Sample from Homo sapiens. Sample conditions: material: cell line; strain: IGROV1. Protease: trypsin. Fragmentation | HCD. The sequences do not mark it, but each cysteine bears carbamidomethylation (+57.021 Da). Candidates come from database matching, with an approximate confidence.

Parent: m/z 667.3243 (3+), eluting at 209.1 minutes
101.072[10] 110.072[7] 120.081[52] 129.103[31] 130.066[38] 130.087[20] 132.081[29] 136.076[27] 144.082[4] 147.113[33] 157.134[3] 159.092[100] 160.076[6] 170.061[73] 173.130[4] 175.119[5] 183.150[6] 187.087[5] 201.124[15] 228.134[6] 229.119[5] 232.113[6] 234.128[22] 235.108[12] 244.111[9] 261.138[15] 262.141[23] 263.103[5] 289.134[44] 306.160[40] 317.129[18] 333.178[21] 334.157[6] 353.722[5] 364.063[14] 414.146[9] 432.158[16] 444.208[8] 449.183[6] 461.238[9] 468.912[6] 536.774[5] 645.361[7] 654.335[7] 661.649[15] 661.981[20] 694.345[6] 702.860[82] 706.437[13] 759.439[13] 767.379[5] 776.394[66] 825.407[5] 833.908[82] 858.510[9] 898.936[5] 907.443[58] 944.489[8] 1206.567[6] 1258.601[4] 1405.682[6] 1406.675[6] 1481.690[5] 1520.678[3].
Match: WFDFPFTREEALQADK
How sure: near certain
Modified residues: none | Molecular formula: C94H130N22O27 | Calculated monoisotopic mass: 1998.9476 Da | Cleavages seen: 10 of 15 | Neutral mass: 1998.951 Da | Residues the ladder does not order: F6-E10, A11-L12
Ion assignments:
101.072 imm Q
120.081 imm F
129.103 y1-H2O
130.087 y1-NH3
147.113 y1
159.092 imm W
235.108 int FD-CO
262.141 y2
263.103 int FD
306.160 a2
333.178 y3
334.157 b2
444.208 y4-NH3
449.183 b3
461.238 y4
645.361 y6
654.335 y11^2
661.649 precursor-NH3^3
661.981 precursor-NH3^3 isotope
694.345 y12-NH3^2
702.860 y12^2
776.394 y13^2
833.908 y14^2
898.936 y15-NH3^2
907.443 y15^2